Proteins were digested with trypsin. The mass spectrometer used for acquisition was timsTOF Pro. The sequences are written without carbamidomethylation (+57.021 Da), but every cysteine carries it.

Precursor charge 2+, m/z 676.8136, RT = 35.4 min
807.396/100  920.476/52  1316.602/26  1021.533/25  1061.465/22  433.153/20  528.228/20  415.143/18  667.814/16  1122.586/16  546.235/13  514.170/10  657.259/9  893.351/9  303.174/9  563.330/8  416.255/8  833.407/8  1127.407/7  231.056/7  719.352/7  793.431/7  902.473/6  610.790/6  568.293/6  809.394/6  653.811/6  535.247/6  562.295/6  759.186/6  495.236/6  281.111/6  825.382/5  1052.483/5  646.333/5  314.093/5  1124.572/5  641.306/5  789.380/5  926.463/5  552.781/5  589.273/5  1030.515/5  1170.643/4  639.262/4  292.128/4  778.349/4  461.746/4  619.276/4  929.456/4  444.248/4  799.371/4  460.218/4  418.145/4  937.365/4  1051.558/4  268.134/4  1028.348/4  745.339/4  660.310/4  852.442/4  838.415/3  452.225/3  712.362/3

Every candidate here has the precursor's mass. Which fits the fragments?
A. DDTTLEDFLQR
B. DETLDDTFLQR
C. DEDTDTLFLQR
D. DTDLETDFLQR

The answer is A, DDTTLEDFLQR. Matched b and y ions stand at 10 for A, 4 for B, 4 for C and 5 for D.

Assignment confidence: firm
Marked peaks: 807.396 = y6; 920.476 = y7; 1021.533 = y8; 433.153 = b4; 528.228 = b5-18; 415.143 = b4-18; 667.814 = precursor-18^2; 1122.586 = y9; 546.235 = b5; 657.259 = b6-18; 303.174 = y2; 563.330 = y4; 416.255 = y3; 231.056 = b2; 902.473 = y7-18; 610.790 = y10-17^2; 314.093 = b3-18; 789.380 = y6-18; 552.781 = y9-18^2; 937.365 = b8; 452.225 = y7-17^2